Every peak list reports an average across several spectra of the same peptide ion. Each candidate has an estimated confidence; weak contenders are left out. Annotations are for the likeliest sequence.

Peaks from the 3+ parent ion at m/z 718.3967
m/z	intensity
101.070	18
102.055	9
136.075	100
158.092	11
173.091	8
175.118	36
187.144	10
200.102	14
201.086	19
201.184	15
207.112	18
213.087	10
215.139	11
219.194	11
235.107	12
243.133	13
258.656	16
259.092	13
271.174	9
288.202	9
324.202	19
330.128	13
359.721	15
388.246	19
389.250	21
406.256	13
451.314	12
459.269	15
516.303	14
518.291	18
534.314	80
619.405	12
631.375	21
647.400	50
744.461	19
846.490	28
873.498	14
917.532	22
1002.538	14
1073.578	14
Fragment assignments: 175.118: y1 +R | 288.202: y2 +L | 389.250: y3 +T | 518.291: y4 +E | 631.375: y5 +I | 744.461: y6 +L | 873.498: y7 +E | 1002.538: y8 +E | 1073.578: y9 +A | 406.256: b1 +[iTRAQ8plex]-T | 534.314: b2 +Q | 647.400: b3 +L | 846.490: b5 +AQ | 917.532: b6 +A | 158.092: y1-NH3 | 271.174: y2-NH3 | 516.303: b2-H2O | 619.405: a3 | 173.091: internal AE-CO | 187.144: internal TL-CO | 200.102: internal AQ | 201.086: internal AE | 207.112: internal AY-CO | 215.139: internal TL | 235.107: internal AY | 243.133: internal EL | 259.092: internal EE | 330.128: internal AEE | 101.070: immonium Q | 102.055: immonium E | 136.075: immonium Y
Potential peptides: {"[iTRAQ8plex]-TQLAQAYAEELIETLR": "near certain, 99%"}
Mods: an iTRAQ 8-plex tag on the N-terminus | Elemental formula: C88[13C]7H157N24[15N]O31 | Intensity explained: 83% | Bond coverage: 14 of 15 | Stretches of unproven order: A4-Q5

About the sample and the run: The sample is from Arabidopsis thaliana. Fragment ions were generated by HCD.